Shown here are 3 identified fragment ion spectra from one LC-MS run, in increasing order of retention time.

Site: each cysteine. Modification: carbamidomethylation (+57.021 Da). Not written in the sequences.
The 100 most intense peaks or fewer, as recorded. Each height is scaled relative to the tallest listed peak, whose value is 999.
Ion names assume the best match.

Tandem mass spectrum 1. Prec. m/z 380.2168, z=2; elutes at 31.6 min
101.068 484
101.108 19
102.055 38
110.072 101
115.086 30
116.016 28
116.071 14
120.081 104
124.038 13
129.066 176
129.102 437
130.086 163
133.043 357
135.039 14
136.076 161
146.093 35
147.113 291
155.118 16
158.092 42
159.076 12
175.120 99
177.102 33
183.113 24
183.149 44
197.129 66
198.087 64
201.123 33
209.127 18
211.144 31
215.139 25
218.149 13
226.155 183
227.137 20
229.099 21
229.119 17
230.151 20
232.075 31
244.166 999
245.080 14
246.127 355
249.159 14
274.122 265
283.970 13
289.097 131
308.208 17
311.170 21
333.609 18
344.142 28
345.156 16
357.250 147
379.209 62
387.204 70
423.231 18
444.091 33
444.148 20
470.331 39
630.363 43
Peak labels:
147.113  y1
244.166  y2
357.250  y3
470.331  y4
630.363  y5
129.066  b2
289.097  b3
129.102  y1-H2O
130.086  y1-NH3
226.155  y2-H2O
227.137  y2-NH3
387.204  int. CLL
101.108  imm. K
133.043  imm. C(cam)
Candidate: GACLLPK isolated at M+1
Reliability: 85%
Modified residues: only the fixed ones | Theoretical neutral mass: 757.4156 Da | Matched intensity: 55% | Stretches of unproven order: G1-A2

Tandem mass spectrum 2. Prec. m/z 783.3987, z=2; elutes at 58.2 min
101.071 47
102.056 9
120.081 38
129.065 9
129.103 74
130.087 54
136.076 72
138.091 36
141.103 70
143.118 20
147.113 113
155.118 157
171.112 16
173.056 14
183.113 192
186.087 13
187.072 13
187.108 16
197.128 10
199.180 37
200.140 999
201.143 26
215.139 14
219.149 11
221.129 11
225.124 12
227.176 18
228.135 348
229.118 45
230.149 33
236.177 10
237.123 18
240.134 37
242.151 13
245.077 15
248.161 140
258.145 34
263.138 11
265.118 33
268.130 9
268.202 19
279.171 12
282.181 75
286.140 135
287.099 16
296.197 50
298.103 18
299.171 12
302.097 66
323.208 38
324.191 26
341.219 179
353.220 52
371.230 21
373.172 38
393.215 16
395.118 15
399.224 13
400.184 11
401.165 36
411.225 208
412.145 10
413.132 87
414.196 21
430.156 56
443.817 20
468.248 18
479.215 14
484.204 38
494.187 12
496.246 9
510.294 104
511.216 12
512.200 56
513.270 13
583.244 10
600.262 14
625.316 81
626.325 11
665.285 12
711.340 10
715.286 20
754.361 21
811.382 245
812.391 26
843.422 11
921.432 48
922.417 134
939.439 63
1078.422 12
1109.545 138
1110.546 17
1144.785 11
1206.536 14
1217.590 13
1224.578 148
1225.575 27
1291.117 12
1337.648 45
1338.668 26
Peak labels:
147.113  y1
248.161  y2
411.225  y3
510.294  y4
625.316  y5
754.361  y6
811.382  y7
939.439  y8
1109.545  y10
1224.578  y11
1337.648  y12
228.135  b2
341.219  b3
513.270  b5
129.103  y1-H2O
130.087  y1-NH3
230.149  y2-H2O
393.215  y3-H2O
921.432  y8-H2O
922.417  y8-NH3
323.208  b3-H2O
324.191  b3-NH3
496.246  b5-NH3
200.140  a2
143.118  int. GL-CO
171.112  int. GL
173.056  int. DG
186.087  int. QG
187.072  int. GE
199.180  int. LL-CO
227.176  int. LL
229.118  int. LD
237.123  int. YT-CO
242.151  int. LQ
245.077  int. ED
263.138  int. VY
265.118  int. YT
286.140  int. LDG
299.171  int. GLQ
302.097  int. GED
399.224  int. LLDG
401.165  int. GEDV
414.196  int. DGLQ
430.156  int. QGED
479.215  int. DVYT
101.071  imm. Q
102.056  imm. E
136.076  imm. Y
201.143  a2 iso1
626.325  y5 iso1
812.391  y7 iso1
1110.546  y10 iso1
1225.575  y11 iso1
Candidate: NLLDGLQGEDVYTK isolated at M+1
Reliability: 90%
Modified residues: none | Theoretical neutral mass: 1563.7781 Da | Matched intensity: 75% | Stretches of unproven order: N1-L2

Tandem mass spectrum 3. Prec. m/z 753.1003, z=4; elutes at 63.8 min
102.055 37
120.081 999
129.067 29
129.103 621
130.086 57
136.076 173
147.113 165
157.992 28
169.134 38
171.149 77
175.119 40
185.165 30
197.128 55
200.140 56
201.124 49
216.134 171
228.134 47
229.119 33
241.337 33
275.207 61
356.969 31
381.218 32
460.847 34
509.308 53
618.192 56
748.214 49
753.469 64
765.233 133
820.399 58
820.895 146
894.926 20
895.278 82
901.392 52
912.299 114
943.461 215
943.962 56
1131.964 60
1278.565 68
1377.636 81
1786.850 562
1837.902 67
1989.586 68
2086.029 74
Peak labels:
147.113  y1
275.207  y2
509.308  y4
820.399  y15(2+)
1786.850  y16
943.461  y17(2+)
765.233  b7
912.299  b8
129.103  y1-H2O
130.086  y1-NH3
748.214  b7-NH3
895.278  b8-NH3
216.134  int. SK
102.055  imm. E
120.081  imm. F
943.962  y17(2+) iso1
Candidate: M[Oxidation]SNDGDEFIVVFSSDRLGVGDEDFSKK
Reliability: 90%
Modified residues: oxidation on M1 | Theoretical neutral mass: 3008.3709 Da | Matched intensity: 69% | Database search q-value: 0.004 | Stretches of unproven order: M1-E7, I9-V10, S13-D23, F24-S25

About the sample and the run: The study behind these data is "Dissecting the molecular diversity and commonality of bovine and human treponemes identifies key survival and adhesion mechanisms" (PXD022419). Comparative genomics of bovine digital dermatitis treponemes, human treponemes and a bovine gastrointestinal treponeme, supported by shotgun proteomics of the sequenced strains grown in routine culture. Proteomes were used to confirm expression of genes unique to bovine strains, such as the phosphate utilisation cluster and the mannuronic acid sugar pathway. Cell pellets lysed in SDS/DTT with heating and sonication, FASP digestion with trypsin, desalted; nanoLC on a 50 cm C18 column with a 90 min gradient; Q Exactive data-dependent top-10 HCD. Sample details: material: cell pellet. Digested with trypsin. Instrument of acquisition: Q Exactive.